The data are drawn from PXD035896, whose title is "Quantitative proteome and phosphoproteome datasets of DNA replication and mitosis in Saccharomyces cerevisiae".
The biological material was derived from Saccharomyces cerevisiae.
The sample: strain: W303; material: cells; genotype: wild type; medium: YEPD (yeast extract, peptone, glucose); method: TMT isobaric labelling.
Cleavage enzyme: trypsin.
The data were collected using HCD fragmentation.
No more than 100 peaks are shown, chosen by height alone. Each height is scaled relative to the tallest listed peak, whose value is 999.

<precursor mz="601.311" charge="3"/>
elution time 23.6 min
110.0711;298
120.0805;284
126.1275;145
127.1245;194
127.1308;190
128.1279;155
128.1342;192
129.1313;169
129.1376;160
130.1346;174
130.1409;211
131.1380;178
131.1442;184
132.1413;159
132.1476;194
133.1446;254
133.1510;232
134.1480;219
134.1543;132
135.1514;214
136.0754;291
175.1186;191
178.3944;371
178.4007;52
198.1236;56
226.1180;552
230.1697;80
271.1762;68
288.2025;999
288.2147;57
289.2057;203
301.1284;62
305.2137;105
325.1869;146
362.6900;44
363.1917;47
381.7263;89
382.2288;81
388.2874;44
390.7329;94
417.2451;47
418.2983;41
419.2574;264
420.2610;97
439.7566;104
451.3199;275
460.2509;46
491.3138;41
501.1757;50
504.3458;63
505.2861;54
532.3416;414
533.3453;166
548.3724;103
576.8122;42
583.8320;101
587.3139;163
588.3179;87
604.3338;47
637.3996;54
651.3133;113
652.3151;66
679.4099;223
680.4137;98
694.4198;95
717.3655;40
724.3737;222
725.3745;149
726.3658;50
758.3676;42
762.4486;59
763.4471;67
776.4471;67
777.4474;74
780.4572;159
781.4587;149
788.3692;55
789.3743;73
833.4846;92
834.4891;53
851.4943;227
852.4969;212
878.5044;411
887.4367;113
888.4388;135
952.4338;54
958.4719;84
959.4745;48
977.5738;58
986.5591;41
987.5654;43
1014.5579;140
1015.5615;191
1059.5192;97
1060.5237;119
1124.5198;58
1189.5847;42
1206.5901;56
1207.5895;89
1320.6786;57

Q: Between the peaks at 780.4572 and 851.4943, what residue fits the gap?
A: The match is alanine (A): gap 71.0371, residue mass 71.0371.

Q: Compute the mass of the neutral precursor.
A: From (m/z − 1.00728) × 3 we get 1800.911 Da.

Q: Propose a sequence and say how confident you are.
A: [TMTpro]-NLFTAYHTM[Oxidation]DIR
ID confidence: very high

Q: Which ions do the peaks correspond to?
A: 288.2025 y2+, 532.3416 b2+, 110.0711 immonium H, 136.0754 immonium Y, 120.0805 immonium F, 419.2574 b1+, 133.1446 reporter ion, 133.1510 reporter ion, 851.4943 b5+, 679.4099 b3+, 724.3737 y6-CH4SO+, 134.1480 reporter ion, 135.1514 reporter ion, 852.4969 b5+ 13C, 130.1409 reporter ion, 289.2057 y2+ 13C, 132.1476 reporter ion, 127.1245 reporter ion, 128.1342 reporter ion, 175.1186 y1+, 127.1308 reporter ion, 131.1442 reporter ion, 131.1380 reporter ion, 130.1346 reporter ion, 129.1313 reporter ion, 533.3453 b2+ 13C, 587.3139 y5-CH4SO+, 129.1376 reporter ion, 780.4572 b4+, 132.1413 reporter ion, 128.1279 reporter ion, 725.3745 y6-CH4SO+ 13C, 781.4587 b4+ 13C, 126.1275 reporter ion, 1014.5579 b6+, 134.1543 reporter ion, 1060.5237 y9-CH4SO+ 13C, 651.3133 y5+, 887.4367 y7-CH4SO+, 305.2137 intact tag, 680.4137 b3+ 13C, 420.2610 b1+ 13C, 1059.5192 y9-CH4SO+, 833.4846 b5-H2O+, 588.3179 y5-CH4SO+ 13C, 958.4719 y8-CH4SO+, 271.1762 y2-NH3+, 652.3151 y5+ 13C, 504.3458 a2+, 762.4486 b4-H2O+, 1206.5901 y10-CH4SO+, 788.3692 y6+, 834.4891 b5-H2O+ 13C, 501.1757 internal-HTM[Oxidation]D, 959.4745 y8-CH4SO+ 13C, 987.5654 a6+ 13C, 986.5591 a6+

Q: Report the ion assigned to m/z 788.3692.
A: The ion at m/z 788.3692 is y6+, corresponding to the last 6 residues (HTMDIR), charge 1+.